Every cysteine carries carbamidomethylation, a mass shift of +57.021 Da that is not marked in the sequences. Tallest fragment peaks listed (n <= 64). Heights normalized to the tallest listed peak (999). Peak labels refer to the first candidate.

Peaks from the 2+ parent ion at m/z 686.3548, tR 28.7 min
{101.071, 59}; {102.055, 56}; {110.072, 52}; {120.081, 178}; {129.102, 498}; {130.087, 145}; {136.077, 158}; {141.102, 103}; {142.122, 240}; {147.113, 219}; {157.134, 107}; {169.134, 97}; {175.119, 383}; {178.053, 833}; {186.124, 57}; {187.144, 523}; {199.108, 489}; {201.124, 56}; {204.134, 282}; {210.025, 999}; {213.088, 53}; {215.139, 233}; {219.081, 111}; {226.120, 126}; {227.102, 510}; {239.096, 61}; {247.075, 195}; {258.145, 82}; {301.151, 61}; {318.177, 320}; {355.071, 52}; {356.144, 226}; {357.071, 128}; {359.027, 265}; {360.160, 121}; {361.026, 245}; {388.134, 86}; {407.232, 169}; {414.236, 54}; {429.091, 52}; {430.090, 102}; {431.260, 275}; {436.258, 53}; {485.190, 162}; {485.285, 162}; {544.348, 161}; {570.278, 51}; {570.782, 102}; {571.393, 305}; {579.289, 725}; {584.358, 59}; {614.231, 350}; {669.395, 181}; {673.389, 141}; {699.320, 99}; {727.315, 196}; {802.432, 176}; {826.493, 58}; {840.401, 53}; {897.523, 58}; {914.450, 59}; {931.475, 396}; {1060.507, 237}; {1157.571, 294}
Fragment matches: no assignments
Potential peptides: unidentified
Neutral mass: 1370.695 Da

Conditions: Organism of origin: Homo sapiens. Sample conditions: strain: HEK293T; material: cells; treatment: paclitaxel (mitotic arrest); time: mitosis; medium: DMEM with 10% fetal bovine serum; extract: anti-FLAG immunoprecipitation, in-gel digest. Proteins were proteolysed with trypsin. Fragmentation: HCD; instrument: Q Exactive HF.